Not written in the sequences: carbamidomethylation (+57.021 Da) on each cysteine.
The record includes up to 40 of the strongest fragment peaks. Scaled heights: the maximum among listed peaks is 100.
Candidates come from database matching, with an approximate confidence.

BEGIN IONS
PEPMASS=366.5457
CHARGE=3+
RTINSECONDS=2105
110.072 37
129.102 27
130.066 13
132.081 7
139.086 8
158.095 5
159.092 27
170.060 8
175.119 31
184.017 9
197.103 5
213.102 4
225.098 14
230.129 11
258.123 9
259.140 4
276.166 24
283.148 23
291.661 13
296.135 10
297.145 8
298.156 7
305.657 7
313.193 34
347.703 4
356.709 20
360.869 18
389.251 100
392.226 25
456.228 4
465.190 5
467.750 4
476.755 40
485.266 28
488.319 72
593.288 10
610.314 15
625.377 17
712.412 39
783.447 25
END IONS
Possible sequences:
1. KWASHVLTR - 0.99
Calculated mass: 1096.6142 Da
Precursor mass error: +1.0 ppm
Bonds covered: 8 of 8
Taxon: Homo sapiens
Neutral mass: 1096.615 Da
Order taken from the database: none
Assigned peaks: imm H (110.072) | b2²⁺ (158.095) | imm W (159.092) | y1 (175.119) | int(SH-CO) (197.103) | int(SH) (225.098) | int(WA-CO) (230.129) | int(WA) (258.123) | y2-NH3 (259.140) | y2 (276.166) | int(ASH) (296.135) | b5-NH3²⁺ (297.145) | b2-NH3 (298.156) | b5²⁺ (305.657) | y5²⁺ (313.193) | y6-H2O²⁺ (347.703) | y6²⁺ (356.709) | parent-NH3³⁺ (360.869) | y3 (389.251) | y7²⁺ (392.226) | b4-NH3 (456.228) | y8-NH3²⁺ (476.755) | y8²⁺ (485.266) | y4 (488.319) | b5-NH3 (593.288) | b5 (610.314) | y5 (625.377) | y6 (712.412) | y7 (783.447)

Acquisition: The analysed material came from Homo sapiens. The fragmentation method was HCD.